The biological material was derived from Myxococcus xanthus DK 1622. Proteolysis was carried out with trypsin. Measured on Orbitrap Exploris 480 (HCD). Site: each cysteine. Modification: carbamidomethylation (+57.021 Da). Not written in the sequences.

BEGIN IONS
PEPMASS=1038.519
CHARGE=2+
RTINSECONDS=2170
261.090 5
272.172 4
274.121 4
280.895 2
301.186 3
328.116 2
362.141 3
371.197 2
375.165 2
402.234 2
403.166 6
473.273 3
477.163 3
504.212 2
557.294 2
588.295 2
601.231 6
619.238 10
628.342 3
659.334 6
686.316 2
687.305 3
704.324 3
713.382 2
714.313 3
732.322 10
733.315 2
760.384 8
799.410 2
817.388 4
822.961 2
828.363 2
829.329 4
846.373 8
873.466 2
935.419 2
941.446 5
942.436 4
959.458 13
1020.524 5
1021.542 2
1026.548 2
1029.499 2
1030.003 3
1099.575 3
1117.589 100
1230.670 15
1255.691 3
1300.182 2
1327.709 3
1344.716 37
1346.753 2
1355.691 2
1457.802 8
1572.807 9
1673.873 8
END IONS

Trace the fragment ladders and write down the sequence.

Given a precursor m/z of 1038.519 and a charge of 2+, the neutral mass equals 2075.023 Da.

y series from the C-terminal end, starting value H2O + H+ (19.018):
y? 301.186: +282.168 = a stretch that the mass alone does not identify
y? 402.234: +101.048 = T
y? 473.273: +71.039 = A
y? 588.295: +115.022 = D
y? 659.334: +71.039 = A
y? 760.384: +101.050 = T
y? 873.466: +113.082 = L/I
y? 1020.524: +147.058 = F
y? 1117.589: +97.065 = P
y? 1230.670: +113.081 = L/I
y? 1344.716: +114.046 = N
y? 1457.802: +113.086 = L/I
y? 1673.873: +216.071 = a mass that would fit D + T, or E + S
From the last y ion to the whole peptide (MH+): 402.16 = a stretch that the mass alone does not identify

b ions, from the N-terminus, starting at a proton (1.007):
b? 274.121: +273.114 = a mass that would fit C(+57.02) + L/I, or S + W
b? 403.166: +129.045 = E
b? 504.212: +101.046 = T
b? 619.238: +115.026 = D
b? 732.322: +113.084 = L/I
b? 846.373: +114.051 = N
b? 959.458: +113.085 = L/I

Together the steps give (273.114 Da)ETDLNLPFLTADAT(282.168 Da), with each open stretch written as its mass. Mass does not tell L from I, so L stands for either.

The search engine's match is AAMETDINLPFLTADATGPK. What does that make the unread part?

- AAM: calculated 273.115, observed 273.114
- GPK: calculated 282.169, observed 282.168
Calculated mass 2075.025 Da; observed 2075.023 Da.

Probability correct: 0.99
Fragment matches:
y_3 301.186
y_4 402.234
y_5 473.273
y_6 588.295
y_7 659.334
y_8 760.384
y_9 873.466
y_10 1020.524
y_11 1117.589
y_12 1230.670
y_13 1344.716
y_14 1457.802
y_15 1572.807
y_16 1673.873
b_3 274.121
b_4 403.166
b_5 504.212
b_6 619.238
b_7 732.322
b_8 846.373
b_9 959.458
y_11-H2O 1099.575
b_6-H2O 601.231
b_7-H2O 714.313
b_8-H2O 828.363
b_8-NH3 829.329
b_9-H2O 941.446
a_7 704.324
prec-NH3(2+) 1030.003
internal ME 261.090
internal MET 362.141
internal METD 477.163